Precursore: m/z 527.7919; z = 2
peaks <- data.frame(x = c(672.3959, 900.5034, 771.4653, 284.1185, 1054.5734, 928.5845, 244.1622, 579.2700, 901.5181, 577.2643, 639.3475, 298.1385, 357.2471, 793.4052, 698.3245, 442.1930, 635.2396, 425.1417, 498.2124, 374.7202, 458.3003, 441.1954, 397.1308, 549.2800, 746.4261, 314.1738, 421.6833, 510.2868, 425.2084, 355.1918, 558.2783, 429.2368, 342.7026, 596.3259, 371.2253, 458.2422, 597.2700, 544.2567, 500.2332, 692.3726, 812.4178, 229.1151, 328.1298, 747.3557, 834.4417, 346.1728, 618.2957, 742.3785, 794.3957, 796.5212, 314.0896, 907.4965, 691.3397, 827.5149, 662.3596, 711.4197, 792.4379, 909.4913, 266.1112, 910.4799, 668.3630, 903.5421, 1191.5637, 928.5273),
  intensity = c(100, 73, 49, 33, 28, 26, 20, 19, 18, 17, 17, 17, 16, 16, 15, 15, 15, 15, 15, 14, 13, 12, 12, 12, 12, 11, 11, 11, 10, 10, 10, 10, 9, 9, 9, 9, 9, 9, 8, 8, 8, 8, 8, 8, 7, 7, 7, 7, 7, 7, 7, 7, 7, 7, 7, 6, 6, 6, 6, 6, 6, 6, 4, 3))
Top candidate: GPEVDVTLPK (prob. 99%)
Theoretical neutral mass: 1053.5706 Da; Precursor mass error: -1.3 ppm; Share of listed intensity explained: 47%; Organism: Homo sapiens; Termini: one end was not made by the enzyme; Order not shown by the fragments: G1-P2, P9-K10
Explained peaks: 672.3959 y6; 900.5034 y8; 771.4653 y7; 284.1185 b3; 1054.5734 precursor; 244.1622 y2; 579.2700 b6-H2O; 357.2471 y3; 793.4052 b8-H2O; 698.3245 b7; 498.2124 b5; 458.3003 y4; 441.1954 PEVD internal; 229.1151 EV internal; 266.1112 b3-H2O

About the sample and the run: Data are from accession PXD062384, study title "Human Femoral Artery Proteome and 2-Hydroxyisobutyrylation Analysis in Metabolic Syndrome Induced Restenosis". In terms of species, the sample is from Homo sapiens. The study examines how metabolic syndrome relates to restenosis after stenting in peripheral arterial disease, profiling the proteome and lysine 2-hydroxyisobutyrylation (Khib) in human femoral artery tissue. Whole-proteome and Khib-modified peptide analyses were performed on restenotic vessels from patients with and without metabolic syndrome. Digestion was done with trypsin. The mass spectrometer was timsTOF Pro. Processing: isotope clusters collapsed and converted to charge 1; other peaks left as measured.